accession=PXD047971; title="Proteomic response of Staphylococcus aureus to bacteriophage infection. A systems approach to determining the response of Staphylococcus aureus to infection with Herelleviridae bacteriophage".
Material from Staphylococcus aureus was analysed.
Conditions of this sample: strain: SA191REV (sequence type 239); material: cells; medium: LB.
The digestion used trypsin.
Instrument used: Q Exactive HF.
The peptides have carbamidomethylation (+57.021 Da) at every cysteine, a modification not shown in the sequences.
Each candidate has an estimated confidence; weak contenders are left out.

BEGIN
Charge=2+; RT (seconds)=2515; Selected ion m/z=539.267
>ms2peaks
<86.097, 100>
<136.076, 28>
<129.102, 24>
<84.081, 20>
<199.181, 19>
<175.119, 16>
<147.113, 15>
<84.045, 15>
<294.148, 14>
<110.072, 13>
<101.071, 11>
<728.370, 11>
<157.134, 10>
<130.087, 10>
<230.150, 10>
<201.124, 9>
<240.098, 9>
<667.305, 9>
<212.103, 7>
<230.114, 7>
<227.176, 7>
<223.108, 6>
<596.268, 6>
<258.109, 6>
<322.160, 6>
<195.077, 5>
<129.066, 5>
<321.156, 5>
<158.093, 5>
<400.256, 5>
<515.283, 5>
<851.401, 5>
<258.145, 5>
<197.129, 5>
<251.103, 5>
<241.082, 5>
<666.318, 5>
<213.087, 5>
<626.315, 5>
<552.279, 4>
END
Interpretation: QEIQDAVM(+15.99)K
Estimated probability: 90%
Cleavages seen: 3 of 8
Source protein: Putative septation protein SpoVG (spoVG, Q99WA5)
Protein positions: 70-78
Species: Staphylococcus aureus
Neutral mass: 1076.519 Da
Peak annotations: 84.045: imm(E-H2O); 84.081: imm(K-NH3); 86.097: imm(L/I); 101.071: a(1); 129.102: y(1)-H2O; 130.087: y(1)-NH3; 147.113: y(1); 230.114: a(2); 230.150: y(2)-CH4SO; 240.098: b(2)-H2O; 241.082: b(2)-NH3; 258.109: b(2); 294.148: y(2); 400.256: y(4)-CH4SO; 515.283: y(5)-CH4SO; 596.268: b(5)-H2O; 667.305: b(6)-H2O